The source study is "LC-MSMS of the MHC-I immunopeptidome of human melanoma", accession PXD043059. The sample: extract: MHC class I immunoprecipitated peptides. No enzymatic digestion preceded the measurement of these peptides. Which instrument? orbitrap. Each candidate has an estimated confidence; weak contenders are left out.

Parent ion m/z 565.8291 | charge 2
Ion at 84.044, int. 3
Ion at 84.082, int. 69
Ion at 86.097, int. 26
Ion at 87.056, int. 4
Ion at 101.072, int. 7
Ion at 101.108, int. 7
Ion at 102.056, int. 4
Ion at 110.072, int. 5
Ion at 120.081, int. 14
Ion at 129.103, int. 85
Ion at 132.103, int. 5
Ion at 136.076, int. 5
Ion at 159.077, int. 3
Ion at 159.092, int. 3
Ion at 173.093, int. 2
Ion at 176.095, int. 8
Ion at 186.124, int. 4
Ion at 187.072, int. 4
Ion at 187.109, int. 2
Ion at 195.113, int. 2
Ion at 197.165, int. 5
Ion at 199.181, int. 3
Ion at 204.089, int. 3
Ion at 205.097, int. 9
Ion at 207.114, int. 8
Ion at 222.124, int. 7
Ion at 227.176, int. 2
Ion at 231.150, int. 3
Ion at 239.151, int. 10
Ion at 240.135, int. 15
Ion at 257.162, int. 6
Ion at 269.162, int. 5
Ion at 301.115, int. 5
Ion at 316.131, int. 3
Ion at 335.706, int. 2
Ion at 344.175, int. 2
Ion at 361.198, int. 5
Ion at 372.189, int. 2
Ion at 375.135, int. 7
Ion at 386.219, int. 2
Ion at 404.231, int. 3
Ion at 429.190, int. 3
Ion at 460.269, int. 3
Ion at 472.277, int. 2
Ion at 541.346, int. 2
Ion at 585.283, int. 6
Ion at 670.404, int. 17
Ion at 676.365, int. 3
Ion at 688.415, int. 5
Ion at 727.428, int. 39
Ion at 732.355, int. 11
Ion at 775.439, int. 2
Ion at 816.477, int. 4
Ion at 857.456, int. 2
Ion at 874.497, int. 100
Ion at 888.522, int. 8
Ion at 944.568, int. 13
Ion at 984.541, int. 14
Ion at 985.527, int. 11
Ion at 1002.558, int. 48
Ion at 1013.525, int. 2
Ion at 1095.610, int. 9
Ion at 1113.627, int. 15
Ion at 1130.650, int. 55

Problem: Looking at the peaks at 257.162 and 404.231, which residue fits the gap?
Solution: Gap: 147.069 | Match: phenylalanine (F) | Residue mass: 147.068

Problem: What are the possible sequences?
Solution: KQFGPLVRW
Match probability: 0.99
Could also be: none in contention

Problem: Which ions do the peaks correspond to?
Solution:
ion	m/z
y1	205.097
y2	361.198
y3	460.269
y5	670.404
y5(2+)	335.706
y6	727.428
y7	874.497
y8	1002.558
b2	257.162
b3	404.231
y2-NH3	344.175
y8-NH3	985.527
b2-H2O	239.151
b2-NH3	240.135
b3-H2O	386.219
b4-H2O(2+)	222.124
a1	101.108
parent	1130.650
imm(Q-NH3)	84.044
imm(K-NH3)	84.082
imm(L/I)	86.097
imm(Q)	101.072
imm(F)	120.081
imm(W)	159.092

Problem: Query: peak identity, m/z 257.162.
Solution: Peak m/z 257.162 -> b2: the first 2 residues (KQ), charge 1+.

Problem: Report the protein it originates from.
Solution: V-type proton ATPase subunit C 1 (ATP6V1C1, P21283), residues 274 to 282.

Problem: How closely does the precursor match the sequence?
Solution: theoretical_mz=565.8271; error=+3.5 ppm.